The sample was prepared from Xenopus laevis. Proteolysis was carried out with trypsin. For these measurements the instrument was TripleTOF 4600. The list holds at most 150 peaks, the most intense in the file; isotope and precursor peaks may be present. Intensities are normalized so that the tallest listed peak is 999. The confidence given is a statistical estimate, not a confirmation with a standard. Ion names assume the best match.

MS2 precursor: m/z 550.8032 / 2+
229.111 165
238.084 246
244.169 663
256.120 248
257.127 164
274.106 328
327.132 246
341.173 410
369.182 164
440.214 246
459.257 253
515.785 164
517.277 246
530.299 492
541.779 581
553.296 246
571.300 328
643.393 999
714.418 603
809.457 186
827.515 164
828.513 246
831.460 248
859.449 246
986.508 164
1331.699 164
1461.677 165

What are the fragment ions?
* 643.393 = y6
* 244.169 = y2
* 714.418 = y7
* 530.299 = y5
* 274.106 = b3
* 571.300 = b6
* 459.257 = y4
* 440.214 = b5-H2O
* 553.296 = b6-H2O
* 369.182 = b4-H2O
* 827.515 = y8

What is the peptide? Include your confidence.
DGTIAIASQPK - very strong

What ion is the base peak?
m/z 643.393 is assigned as y6, that is, the last 6 residues (IASQPK), charge 1+.

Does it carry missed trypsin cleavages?
No missed cleavages.

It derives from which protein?
Succinyl-CoA:3-ketoacid-coenzyme A transferase (oxct1.L, Q6PCE5), residues 187 to 197 (shared; other genes: 2).

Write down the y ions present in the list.
y2, y4, y5, y6, y7 and y8.